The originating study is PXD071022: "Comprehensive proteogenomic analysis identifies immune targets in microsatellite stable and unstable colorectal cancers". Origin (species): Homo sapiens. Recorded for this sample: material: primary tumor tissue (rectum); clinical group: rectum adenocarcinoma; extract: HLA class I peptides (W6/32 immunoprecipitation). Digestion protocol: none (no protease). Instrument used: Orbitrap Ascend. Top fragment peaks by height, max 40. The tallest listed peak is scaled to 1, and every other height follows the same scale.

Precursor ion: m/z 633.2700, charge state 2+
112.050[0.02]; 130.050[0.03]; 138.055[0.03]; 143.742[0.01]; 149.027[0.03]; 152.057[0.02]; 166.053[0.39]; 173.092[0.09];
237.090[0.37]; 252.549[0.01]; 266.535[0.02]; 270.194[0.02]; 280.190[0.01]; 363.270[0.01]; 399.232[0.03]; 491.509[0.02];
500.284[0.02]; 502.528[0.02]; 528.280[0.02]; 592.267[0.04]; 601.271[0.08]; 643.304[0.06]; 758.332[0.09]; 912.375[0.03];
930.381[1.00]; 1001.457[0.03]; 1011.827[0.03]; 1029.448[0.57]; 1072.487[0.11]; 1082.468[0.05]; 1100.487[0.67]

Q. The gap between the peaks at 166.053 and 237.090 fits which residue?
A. The interval measures 71.037 and matches alanine (A), residue mass 71.037.

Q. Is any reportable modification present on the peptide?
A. Yes, specifically oxidation on M11.

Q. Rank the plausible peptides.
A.
  RLEEDDGDVAM(+15.99) [0.99]

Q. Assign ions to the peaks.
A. y1+ +M(+15.99) (166.053) | y2+ +A (237.090) | b2+ +RL (270.194) | b3+ +E (399.232) | b4+ +E (528.280) | b5+ +D (643.304) | b6+ +D (758.332) | b8+ +GD (930.381) | b9+ +V (1029.448) | b10+ +A (1100.487) | y2-CH4SO+ (173.092) | b8-H2O+ (912.375) | b10-H2O+ (1082.468) | a4+ (500.284) | a9+ (1001.457) | a10+ (1072.487) | precursor-CH4SO++ (601.271)

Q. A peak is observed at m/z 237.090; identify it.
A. Ion: y2+. m/z: 237.090. Corresponds to the last 2 residues (AM), charge 1+.

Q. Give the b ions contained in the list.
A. b2, b3, b4, b5, b6, b8, b9 and b10.

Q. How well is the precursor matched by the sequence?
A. Referenced to the computed m/z of 633.2693, the error is +1.0 ppm.

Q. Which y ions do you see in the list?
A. y1 and y2.